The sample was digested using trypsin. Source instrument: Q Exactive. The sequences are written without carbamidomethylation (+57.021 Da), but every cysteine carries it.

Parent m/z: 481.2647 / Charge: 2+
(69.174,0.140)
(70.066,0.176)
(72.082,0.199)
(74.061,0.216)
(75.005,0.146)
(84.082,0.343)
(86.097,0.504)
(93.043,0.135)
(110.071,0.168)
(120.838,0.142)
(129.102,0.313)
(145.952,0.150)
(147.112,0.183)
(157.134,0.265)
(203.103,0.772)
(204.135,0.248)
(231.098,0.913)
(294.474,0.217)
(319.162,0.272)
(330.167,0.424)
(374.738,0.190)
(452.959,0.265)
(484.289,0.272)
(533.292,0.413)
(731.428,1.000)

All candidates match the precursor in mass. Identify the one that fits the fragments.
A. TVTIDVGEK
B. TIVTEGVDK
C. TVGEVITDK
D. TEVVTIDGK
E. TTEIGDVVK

Answer: D

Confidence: 0.99
Fragment assignments:
147.112	y1
204.135	y2
319.162	y3
533.292	y5
731.428	y7
231.098	b2
330.167	b3
129.102	y1-H2O
74.061	a1
203.103	a2
72.082	Imm-V
84.082	Imm-K-NH3
86.097	Imm-L/I